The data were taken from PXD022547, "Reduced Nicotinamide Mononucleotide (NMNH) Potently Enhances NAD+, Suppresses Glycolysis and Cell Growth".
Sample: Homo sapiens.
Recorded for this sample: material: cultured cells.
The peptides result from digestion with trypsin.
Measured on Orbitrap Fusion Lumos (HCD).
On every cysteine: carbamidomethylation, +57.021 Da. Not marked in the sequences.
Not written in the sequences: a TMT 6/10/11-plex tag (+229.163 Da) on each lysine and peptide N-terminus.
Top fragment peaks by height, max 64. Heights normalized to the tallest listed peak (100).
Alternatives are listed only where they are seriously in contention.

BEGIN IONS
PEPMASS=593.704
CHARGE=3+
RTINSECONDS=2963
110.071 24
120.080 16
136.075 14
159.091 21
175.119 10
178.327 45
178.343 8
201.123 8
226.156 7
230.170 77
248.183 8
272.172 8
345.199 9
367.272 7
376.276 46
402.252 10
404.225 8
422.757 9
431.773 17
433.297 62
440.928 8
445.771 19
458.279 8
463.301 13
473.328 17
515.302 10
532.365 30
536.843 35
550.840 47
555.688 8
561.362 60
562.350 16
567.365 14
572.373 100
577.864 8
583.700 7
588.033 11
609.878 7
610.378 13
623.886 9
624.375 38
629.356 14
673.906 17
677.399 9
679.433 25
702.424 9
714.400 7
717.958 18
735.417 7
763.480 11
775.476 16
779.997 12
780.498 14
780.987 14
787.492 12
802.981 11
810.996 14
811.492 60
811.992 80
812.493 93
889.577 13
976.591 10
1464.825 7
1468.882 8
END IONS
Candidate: N[Deamidated]TKSPLFVGK
ID confidence: confident, 99%
Theoretical neutral mass: 1778.0911 Da; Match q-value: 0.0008; Observed mass: 1778.090 Da; Stretches of unproven order: T2-K3, P5-L6
Fragment ions:
ion	m/z
whole tag	230.170
y(2)	433.297
b(6)++	550.840
y(1)	376.276
b(7)++	624.375
y(3)	532.365
y(4)	679.433
b(4)++	445.771
y(9)++	717.958
b(8)++	673.906
imm(F)	120.080
y(6)	889.577
parent-NH3+++	588.033
y(7)	976.591
b(3)++	402.252
b(1)	345.199
b(9)++	702.424